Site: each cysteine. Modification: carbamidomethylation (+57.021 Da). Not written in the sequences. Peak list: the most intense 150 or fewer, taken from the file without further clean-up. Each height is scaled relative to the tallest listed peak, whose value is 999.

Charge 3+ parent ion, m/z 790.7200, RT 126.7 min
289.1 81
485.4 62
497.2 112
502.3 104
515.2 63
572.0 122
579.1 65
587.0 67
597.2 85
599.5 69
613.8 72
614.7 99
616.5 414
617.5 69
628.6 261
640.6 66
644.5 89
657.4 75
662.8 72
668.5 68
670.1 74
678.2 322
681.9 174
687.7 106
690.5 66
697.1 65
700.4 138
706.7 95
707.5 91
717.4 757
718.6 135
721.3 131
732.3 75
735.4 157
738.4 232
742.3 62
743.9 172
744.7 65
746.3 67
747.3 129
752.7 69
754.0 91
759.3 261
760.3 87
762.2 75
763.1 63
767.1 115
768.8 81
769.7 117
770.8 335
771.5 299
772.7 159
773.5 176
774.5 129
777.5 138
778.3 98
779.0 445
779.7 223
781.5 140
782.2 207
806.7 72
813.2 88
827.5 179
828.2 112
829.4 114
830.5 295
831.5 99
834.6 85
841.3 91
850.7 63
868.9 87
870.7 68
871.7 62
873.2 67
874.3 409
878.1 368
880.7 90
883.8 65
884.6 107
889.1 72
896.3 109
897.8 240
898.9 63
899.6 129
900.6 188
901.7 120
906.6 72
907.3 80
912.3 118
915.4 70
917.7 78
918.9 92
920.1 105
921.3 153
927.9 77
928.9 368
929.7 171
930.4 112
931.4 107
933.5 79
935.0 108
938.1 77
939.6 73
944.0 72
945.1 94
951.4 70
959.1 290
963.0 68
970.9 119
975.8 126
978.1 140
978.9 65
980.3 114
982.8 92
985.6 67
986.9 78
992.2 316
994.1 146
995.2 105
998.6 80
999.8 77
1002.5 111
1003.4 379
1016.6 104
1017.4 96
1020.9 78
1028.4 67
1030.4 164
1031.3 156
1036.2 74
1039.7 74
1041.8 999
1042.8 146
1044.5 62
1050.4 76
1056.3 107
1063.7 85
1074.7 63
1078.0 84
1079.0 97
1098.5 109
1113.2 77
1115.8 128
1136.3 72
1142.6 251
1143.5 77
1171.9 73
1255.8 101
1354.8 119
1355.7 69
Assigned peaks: 289.1: y(2)+, 502.3: y(4)+, 616.5: y(5)+, 717.4: y(6)+, 830.5: y(7)+, 1016.6: y(9)+, 1115.8: y(10)+, 1039.7: y(20)++, 497.2: b(4)+, 738.4: b(7)+, 1142.6: b(11)+, 572.0: b(11)++, 628.6: b(12)++, 1354.8: b(13)+, 678.2: b(13)++, 735.4: b(14)++, 770.8: b(15)++, 827.5: b(16)++, 878.1: b(17)++, 935.0: b(18)++, 992.2: b(19)++, 1041.8: b(20)++, 485.4: y(4)-NH3+, 700.4: y(6)-NH3+, 998.6: y(9)-H2O+, 617.5: y(5)+ iso1, 831.5: y(7)+ iso1, 1143.5: b(11)+ iso1, 1355.7: b(13)+ iso1
Best match: YEGFGPSGSM[Oxidation]LIVDALTNNVNR
Match probability: 0.99
Alternative assignments: none
PTMs: oxidation on M10; Precursor mass error: +2.5 ppm; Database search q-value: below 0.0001; From protein: Probable transcriptional regulatory protein NWMN_0638 (NWMN_0638, A6QEX8); Position in protein: 84-105; Organism: Staphylococcus aureus; Precursor neutral mass: 2369.138 Da; Residues whose order the peaks leave open: Y1-E2, G3-F4, G5-S7, G8-L11, N21-R22

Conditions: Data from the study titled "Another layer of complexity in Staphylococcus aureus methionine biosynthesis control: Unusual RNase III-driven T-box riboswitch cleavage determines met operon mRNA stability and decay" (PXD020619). The material is from Staphylococcus aureus subsp. aureus str. Newman. The sample: strain: Newman; material: cells; medium: chemically defined medium without methionine; treatment: methionine addition after methionine deprivation; dose: 10 mM methionine; time: 60 min after methionine addition; method: Orbitrap Elite, label-free. Digestion: trypsin. Fragmentation was done with CID. Expect fragment mass errors of up to 0.5 m/z.